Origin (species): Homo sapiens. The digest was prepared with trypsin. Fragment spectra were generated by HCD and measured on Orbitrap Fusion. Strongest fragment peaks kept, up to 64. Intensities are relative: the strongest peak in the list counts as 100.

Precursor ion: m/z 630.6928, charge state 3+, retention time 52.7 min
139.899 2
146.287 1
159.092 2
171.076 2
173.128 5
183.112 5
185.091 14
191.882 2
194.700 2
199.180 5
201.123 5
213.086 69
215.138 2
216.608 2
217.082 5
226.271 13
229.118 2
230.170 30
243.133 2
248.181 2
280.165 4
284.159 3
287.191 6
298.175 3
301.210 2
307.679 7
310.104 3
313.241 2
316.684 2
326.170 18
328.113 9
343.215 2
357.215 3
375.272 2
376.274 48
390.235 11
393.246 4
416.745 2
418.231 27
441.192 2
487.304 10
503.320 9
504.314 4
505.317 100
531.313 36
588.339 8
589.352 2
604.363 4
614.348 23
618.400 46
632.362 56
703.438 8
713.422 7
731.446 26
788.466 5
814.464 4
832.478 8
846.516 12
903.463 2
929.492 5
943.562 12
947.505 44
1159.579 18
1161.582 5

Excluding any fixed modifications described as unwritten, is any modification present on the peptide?
Affirmative: a TMT 6/10/11-plex tag on the N-terminus and a TMT 6/10/11-plex tag on K13.

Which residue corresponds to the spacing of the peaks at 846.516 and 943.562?
That is a gap of 97.046, so it matches proline (P) (residue mass 97.053).

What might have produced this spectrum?
(+229.16)-GMITVTDPDLIEK(+229.16) (99%)

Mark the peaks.
TV-CO internal (173.13) | TV-H2O internal (183.11) | DP-CO internal (185.09) | TV internal (201.12) | DP internal (213.09) | IT internal (215.14) | TD internal (217.08) | DL internal (229.12) | tag ion (230.17) | IE internal (243.13) | b1 (287.19) | PDL internal (326.17) | DPD internal (328.11) | y1 (376.27) | a2 (390.24) | b2 (418.23) | y2-H2O (487.30) | a3 (503.32) | y2 (505.32) | b3 (531.31) | a4 (604.36) | b4-H2O (614.35) | y3 (618.40) | b4 (632.36) | b5-H2O (713.42) | b6-H2O (814.46) | b6 (832.48) | y5 (846.52) | b7-H2O (929.49) | y6 (943.56) | b7 (947.51) | b9 (1159.58)